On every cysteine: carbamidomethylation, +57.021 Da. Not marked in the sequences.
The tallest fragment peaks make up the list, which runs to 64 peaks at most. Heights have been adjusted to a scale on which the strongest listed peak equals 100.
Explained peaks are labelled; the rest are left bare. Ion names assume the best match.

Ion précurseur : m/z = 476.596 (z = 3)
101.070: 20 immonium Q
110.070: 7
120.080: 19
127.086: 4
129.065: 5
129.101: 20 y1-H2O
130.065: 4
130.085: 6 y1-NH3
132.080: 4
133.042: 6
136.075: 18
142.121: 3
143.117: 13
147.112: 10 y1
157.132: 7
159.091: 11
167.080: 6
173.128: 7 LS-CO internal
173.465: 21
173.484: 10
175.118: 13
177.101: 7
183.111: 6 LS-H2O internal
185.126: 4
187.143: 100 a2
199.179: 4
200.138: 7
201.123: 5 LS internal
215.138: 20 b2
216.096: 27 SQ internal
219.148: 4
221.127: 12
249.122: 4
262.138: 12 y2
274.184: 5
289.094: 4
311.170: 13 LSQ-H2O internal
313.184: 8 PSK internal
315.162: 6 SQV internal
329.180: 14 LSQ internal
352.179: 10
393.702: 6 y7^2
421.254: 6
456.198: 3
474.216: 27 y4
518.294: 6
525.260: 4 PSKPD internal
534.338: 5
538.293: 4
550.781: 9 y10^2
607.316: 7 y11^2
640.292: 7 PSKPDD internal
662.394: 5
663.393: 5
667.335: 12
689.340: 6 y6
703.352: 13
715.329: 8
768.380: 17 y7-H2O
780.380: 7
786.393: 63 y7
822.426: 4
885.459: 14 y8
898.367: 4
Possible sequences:
#1 TLLSQVPSKPDDK, confident
Formula: C62H106N16O22
Monoisotopic mass: 1426.7668 Da
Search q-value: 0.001
Protein: Cadherin-17-like protein (ROHU_005002, A0A498NEK9)
Location: 372-384
Measured neutral mass: 1426.766 Da

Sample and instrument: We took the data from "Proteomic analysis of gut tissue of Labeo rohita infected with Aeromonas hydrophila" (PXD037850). The biological source of the sample is Labeo rohita. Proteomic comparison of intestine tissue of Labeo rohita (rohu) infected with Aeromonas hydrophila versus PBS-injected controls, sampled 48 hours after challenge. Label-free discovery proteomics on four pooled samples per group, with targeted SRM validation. Recorded for this sample: material: intestine tissue; treatment: vehicle (PBS injection); time: 48 hours post infection. The digesting enzyme was trypsin. Fragmentation: HCD; instrument: Orbitrap Fusion.